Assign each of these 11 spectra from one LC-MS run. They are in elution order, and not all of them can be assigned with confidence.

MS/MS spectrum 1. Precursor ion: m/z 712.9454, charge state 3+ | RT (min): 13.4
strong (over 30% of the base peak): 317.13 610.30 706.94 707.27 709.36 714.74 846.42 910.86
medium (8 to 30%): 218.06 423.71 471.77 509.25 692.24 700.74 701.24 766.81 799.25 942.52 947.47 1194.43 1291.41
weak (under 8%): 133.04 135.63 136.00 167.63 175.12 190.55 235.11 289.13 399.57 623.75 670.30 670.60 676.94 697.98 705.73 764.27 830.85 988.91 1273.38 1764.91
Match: C(cam)GVC(cam)QGDGSSC(cam)THVTGNYR plus a sodium ion in place of a proton (+21.982 Da), site not determined 90%
Fragment ions:
mz,ion
133.04,a1+
175.12,y1+
218.06,b2+
289.13,a3+
317.13,b3+
423.71,y7++
509.25,y4+
610.30,y5+
705.73,b13-H2O++
706.94,parent-H2O+++
707.27,parent-NH3+++
709.36,y6+
714.74,b13++
764.27,b14++
766.81,y14++
799.25,b7+
830.85,y15++
846.42,y7+
910.86,y16++
947.47,y8+
988.91,y18++
1273.38,b12-H2O+
1291.41,b12+

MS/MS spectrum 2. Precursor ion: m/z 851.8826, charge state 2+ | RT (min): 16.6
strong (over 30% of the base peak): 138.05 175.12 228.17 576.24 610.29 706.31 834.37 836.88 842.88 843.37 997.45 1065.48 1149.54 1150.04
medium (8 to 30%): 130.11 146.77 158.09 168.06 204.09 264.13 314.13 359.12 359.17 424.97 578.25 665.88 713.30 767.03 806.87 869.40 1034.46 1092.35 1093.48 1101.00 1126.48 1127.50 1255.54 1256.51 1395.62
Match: (cam)-SFREEQC(cam)VSFNSR 70% or other 30%
Fragment ions:
mz,ion
158.09,y1-NH3+
175.12,y1+
264.13,a2+
359.17,y3-NH3+
610.29,y5+
706.31,b5+
834.37,b6+
842.88,parent-H2O++
843.37,parent-NH3++
869.40,y7+
997.45,y8+
1065.48,a8+
1093.48,b8+
1126.48,y9+
1255.54,y10+

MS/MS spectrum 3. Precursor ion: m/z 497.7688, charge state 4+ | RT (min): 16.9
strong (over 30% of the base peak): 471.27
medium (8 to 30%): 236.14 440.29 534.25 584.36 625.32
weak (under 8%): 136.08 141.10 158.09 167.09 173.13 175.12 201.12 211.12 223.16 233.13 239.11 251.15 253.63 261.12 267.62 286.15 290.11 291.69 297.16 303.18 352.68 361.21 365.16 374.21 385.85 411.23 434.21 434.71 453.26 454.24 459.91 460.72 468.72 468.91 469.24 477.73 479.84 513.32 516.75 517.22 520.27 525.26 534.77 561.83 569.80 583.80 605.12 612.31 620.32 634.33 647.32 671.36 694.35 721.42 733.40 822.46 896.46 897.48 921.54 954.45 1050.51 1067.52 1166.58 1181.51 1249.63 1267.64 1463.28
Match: KGN(-nh3)NHLGYSLVTHIPAGAR 35% or KGNN(-nh3)HLGYSLVTHIPAGAR 35% or other 30%
Fragment ions (best match):
mz,ion
136.08,imm. Y
158.09,y1-NH3+
173.13,SL-CO internal
175.12,y1+
201.12,SL internal
211.12,TH-CO internal
223.16,HL-CO internal
236.14,y5++
239.11,TH internal
251.15,HL internal
267.62,b5++
286.15,y3-NH3+
297.16,PAGA internal
303.18,y3+
352.68,b7++
361.21,y7++
374.21,y4+
434.21,b8++
454.24,y5-NH3+
468.72,b9-H2O++
468.91,b13+++
471.27,y5+
477.73,b9++
517.22,b5-NH3+
525.26,b10-H2O++
534.25,b5+
583.80,b11++
584.36,y6+
625.32,b12-H2O++
634.33,b12++
647.32,b6+
671.36,y13++
694.35,b13-NH3++
721.42,y7+
822.46,y8+
921.54,y9+
954.45,b9+
1050.51,b10-NH3+
1067.52,b10+
1166.58,b11+
1249.63,b12-H2O+
1267.64,b12+

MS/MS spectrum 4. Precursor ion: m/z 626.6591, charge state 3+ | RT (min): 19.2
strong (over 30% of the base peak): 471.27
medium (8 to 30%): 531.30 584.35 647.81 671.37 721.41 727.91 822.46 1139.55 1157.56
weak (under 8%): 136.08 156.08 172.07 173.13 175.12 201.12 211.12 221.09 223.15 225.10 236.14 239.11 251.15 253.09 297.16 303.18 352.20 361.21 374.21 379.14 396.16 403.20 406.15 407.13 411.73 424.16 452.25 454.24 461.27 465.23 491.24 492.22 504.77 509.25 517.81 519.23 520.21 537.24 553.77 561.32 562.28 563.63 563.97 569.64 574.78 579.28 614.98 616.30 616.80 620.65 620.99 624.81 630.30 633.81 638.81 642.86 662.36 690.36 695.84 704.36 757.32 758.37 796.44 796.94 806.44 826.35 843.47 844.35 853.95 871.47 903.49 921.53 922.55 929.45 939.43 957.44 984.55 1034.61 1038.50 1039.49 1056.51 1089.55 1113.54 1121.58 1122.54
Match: GNN(deam)HLGYSLVTHIPAGAR 95%
Fragment ions:
mz,ion
136.08,imm. Y
172.07,b2+
173.13,SL-CO internal
175.12,y1+
201.12,SL internal
211.12,TH-CO internal
221.09,GY internal
223.15,HL-CO internal
225.10,N(deam)H-CO internal
236.14,y5++
239.11,TH internal
251.15,HL internal
253.09,N(deam)H internal
297.16,PAGA internal
303.18,y3+
352.20,THI internal
361.21,y7++
374.21,y4+
396.16,a4+
406.15,b4-H2O+
407.13,b4-NH3+
411.73,y8++
424.16,b4+
454.24,y5-NH3+
461.27,y9++
471.27,y5+
509.25,a5+
517.81,y10++
519.23,b5-H2O+
520.21,b5-NH3+
531.30,y15+++
537.24,b5+
561.32,y11++
569.64,y16+++
579.28,b11++
584.35,y6+
620.65,parent-H2O+++
620.99,parent-NH3+++
638.81,b12-H2O++
642.86,y12++
647.81,b12++
662.36,y13-H2O++
671.37,y13++
695.84,b13-NH3++
704.36,b13++
721.41,y7+
727.91,y14++
796.44,y15++
796.94,y15++ M+1
822.46,y8+
826.35,b8-H2O+
844.35,b8+
853.95,y16++
921.53,y9+
939.43,b9-H2O+
957.44,b9+
1034.61,y10+
1038.50,b10-H2O+
1039.49,b10-NH3+
1056.51,b10+
1139.55,b11-H2O+
1157.56,b11+

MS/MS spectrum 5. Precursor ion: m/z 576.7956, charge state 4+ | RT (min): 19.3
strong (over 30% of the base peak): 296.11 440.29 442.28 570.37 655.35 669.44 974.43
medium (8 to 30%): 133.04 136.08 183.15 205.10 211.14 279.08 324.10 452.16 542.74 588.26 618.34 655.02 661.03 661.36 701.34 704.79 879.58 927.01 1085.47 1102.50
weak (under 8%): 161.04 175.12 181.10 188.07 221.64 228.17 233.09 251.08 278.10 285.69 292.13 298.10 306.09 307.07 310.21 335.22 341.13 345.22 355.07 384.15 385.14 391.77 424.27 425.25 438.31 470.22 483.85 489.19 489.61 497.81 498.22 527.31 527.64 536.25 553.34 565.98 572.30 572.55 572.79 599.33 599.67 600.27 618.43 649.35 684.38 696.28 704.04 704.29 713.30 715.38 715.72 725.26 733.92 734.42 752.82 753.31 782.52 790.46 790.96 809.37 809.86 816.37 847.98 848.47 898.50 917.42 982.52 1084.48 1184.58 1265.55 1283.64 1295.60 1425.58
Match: C(cam)YQGTDIVRGC(cam)DPLVKPVGR(me) 55% or other 45%
Fragment ions:
mz,ion
133.04,a1+
136.08,imm. Y
183.15,PL-CO internal
211.14,PL internal
221.64,y4++
228.17,VK internal
285.69,y5++
292.13,YQ internal
296.11,a2+
306.09,b2-H2O+
310.21,PLV internal
324.10,b2+
335.22,y6++
345.22,y3+
391.77,y7++
424.27,y4-H2O+
425.25,y4-NH3+
438.31,PLVK internal
440.29,y8++
442.28,y4+
452.16,b3+
489.19,RGC(cam)D internal
489.61,y13+++
497.81,y9++
527.31,y14+++
527.64,y14+++ M+1
553.34,y5-NH3+
570.37,y5+
572.30,parent-H2O++++
572.55,parent-H2O++++ M+1
572.79,parent-H2O++++ M+2
599.33,y16+++
599.67,y16+++ M+1
618.34,y17+++
661.03,y18+++
661.36,y18+++ M+1
669.44,y6+
684.38,y12++
704.29,b12-H2O++
704.79,b12-H2O++ M+1
713.30,b12++
715.38,y19+++
715.72,y19+++ M+1
725.26,b6+
733.92,y13++
734.42,y13++ M+1
752.82,b13-H2O++
753.31,b13-NH3++
782.52,y7+
790.46,y14++
790.96,y14++ M+1
809.37,b14-H2O++
847.98,y15++
848.47,y15++ M+1
879.58,y8+
898.50,y16++
927.01,y17++
982.52,y18-NH3++
1425.58,b12+

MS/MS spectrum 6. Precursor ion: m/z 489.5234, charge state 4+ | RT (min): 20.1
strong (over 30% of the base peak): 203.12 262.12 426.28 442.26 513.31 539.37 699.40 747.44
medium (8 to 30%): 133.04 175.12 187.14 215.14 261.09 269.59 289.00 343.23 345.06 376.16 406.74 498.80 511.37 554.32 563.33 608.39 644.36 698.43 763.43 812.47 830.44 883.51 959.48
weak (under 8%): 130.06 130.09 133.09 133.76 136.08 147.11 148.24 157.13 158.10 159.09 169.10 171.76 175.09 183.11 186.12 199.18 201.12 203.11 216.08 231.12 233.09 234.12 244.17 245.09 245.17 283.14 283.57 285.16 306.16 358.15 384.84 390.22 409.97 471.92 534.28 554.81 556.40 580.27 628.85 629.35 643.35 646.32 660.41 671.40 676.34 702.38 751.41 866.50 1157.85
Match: (cam)-RLVLC(cam)MELANGKPQIR 65% or other 35%
Fragment ions:
mz,ion
133.04,imm. C(cam)
175.12,y1+
186.12,GK internal
233.09,ME-CO internal
261.09,ME internal
406.74,y7++
426.28,b3+
442.26,y8++
498.80,y9++
511.37,a4+
513.31,y4+
539.37,b4+
554.32,y10-H2O++
554.81,y10-NH3++
563.33,y10++
628.85,y11++
629.35,y11++ M+1
671.40,a5+
698.43,y6+
699.40,b5+
812.47,y7+
830.44,b6+
883.51,y8+
959.48,b7+

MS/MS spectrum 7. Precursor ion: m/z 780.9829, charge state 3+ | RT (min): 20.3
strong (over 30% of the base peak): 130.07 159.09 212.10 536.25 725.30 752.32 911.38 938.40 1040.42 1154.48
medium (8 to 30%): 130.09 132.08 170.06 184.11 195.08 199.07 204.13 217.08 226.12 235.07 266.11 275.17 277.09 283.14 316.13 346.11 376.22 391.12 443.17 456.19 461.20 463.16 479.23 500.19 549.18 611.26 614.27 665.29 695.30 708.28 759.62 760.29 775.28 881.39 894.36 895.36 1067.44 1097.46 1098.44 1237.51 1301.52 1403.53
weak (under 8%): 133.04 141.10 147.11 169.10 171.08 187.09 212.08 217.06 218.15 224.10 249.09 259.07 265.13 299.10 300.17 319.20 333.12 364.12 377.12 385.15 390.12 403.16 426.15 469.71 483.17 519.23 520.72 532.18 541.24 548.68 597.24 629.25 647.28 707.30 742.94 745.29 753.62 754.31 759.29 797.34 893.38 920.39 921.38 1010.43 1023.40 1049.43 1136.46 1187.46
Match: NPAC(cam)GPQWEM(ox)SEWSEC(cam)TAK(cam) 65% or other 35%
Fragment ions:
mz,ion
133.04,imm. C(cam)
141.10,PA-CO internal
159.09,imm. W
169.10,PA internal
184.11,a2+
195.08,b2-NH3+
199.07,SE-H2O internal
204.13,y1+
212.10,b2+
217.06,M(ox)S-H2O internal
217.08,SE internal
226.12,PQ internal
235.07,M(ox)S internal
259.07,EM(ox)-H2O internal
265.13,b3-H2O+
266.11,b3-NH3+
275.17,y2+
277.09,EM(ox) internal
283.14,b3+
316.13,WE internal
333.12,C(cam)TA internal
346.11,EM(ox)S-H2O internal
364.12,EM(ox)S internal
376.22,y3+
377.12,SEC(cam) internal
385.15,SEW-H2O internal
403.16,SEW internal
426.15,b4-NH3+
443.17,b4+
461.20,y7-NH3++
463.16,WEM(ox) internal
469.71,y7++
483.17,b5-NH3+
500.19,b5+
519.23,y4-NH3+
536.25,y4+
541.24,PQWE internal
597.24,b6+
611.26,PAC(cam)GPQ internal
647.28,y5-H2O+
665.29,y5+
708.28,b7-NH3+
725.30,b7+
752.32,y6+
893.38,b8-H2O+
894.36,b8-NH3+
911.38,b8+
920.39,y7-H2O+
921.38,y14++
938.40,y7+
1023.40,b9-NH3+
1040.42,b9+
1049.43,y8-H2O+
1067.44,y8+
1136.46,y9-H2O+
1154.48,y9+
1187.46,b10+
1237.51,y10-CH4SO+
1301.52,y10+
1403.53,b12+

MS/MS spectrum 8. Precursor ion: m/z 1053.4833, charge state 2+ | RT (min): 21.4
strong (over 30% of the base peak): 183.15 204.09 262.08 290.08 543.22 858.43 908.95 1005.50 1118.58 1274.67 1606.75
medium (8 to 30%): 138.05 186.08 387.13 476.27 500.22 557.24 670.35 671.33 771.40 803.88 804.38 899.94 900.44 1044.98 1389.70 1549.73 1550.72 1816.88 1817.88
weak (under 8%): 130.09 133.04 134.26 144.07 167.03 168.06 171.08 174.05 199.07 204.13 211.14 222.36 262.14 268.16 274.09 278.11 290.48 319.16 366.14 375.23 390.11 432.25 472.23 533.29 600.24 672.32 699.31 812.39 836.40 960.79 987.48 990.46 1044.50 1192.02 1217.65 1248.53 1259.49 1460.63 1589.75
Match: C(cam)EPIGC(cam)DGVLFSTH(cam)TLDK 55% or C(cam)EPIGC(cam)DGVLFSTHTLD(cam)K 10% or other 35%
Fragment ions (best match):
mz,ion
130.09,y1-NH3+
133.04,a1+
183.15,PI-CO internal
211.14,PI internal
262.08,a2+
262.14,y2+
268.16,PIG internal
290.08,b2+
375.23,y3+
387.13,b3+
476.27,y4+
500.22,b4+
543.22,PIGC(cam)D internal
557.24,b5+
670.35,y5+
771.40,y6+
803.88,y14++
804.38,y14++ M+1
858.43,y7+
899.94,y16-H2O++
900.44,y16-NH3++
908.95,y16++
987.48,y8-H2O+
1005.50,y8+
1044.98,parent-NH3++
1118.58,y9+
1217.65,y10+
1248.53,b11+
1274.67,y11+
1389.70,y12+
1549.73,y13+
1550.72,y13+ M+1
1606.75,y14+
1816.88,y16+
1817.88,y16+ M+1

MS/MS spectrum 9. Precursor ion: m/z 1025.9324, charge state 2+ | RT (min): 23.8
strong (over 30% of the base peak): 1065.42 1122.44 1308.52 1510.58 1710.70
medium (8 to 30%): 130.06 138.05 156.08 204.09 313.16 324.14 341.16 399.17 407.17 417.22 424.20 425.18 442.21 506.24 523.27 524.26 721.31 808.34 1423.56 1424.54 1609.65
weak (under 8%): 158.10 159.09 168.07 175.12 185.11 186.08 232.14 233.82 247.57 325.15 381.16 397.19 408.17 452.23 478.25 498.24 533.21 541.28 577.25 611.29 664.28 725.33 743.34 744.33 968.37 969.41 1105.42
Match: (+26)-QWTVSDWGPC(cam)SGSC(cam)GQGR 50% or other 50%
Fragment ions:
mz,ion
159.09,imm. W
175.12,y1+
232.14,y2+
313.16,a2+
324.14,b2-NH3+
341.16,b2+
417.22,y4+
424.20,b3-H2O+
425.18,b3-NH3+
442.21,b3+
523.27,b4-H2O+
533.21,y10++
541.28,b4+
577.25,y5+
611.29,b5-NH3+
664.28,y6+
721.31,y7+
725.33,b6-H2O+
743.34,b6+
808.34,y8+
968.37,y9+
969.41,b8-NH3+
1065.42,y10+
1105.42,y11-NH3+
1122.44,y11+
1308.52,y12+
1423.56,y13+
1510.58,y14+
1609.65,y15+
1710.70,y16+

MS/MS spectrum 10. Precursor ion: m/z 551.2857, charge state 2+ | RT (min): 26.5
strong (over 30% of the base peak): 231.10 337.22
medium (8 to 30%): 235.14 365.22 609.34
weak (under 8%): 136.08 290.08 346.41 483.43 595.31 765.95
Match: no confident match

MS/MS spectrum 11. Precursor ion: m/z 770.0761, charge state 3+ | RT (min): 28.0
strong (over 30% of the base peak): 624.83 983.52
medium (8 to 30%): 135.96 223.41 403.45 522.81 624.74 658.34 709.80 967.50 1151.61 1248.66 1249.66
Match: none found

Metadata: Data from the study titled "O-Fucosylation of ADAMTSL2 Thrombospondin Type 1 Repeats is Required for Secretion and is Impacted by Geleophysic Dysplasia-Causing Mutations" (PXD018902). This sample is of Mus musculus origin. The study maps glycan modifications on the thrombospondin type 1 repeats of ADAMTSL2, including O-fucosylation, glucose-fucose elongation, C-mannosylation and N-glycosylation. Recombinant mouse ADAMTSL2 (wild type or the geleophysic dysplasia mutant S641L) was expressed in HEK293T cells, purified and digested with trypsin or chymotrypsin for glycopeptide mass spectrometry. Ni-NTA-purified ADAMTSL2-Myc-6xHis denatured in urea, reduced with TCEP, alkylated with iodoacetamide, digested with trypsin or chymotrypsin, ZipTip desalted; nano-LC C18 30 min gradient, Q Exactive positive mode, top-10 HCD data-dependent MS/MS. Conditions of this sample: strain: HEK293T (expression host); material: purified recombinant ADAMTSL2-Myc-6xHis protein. Digested with trypsin. Acquisition details: instrument Q Exactive, fragmentation HCD.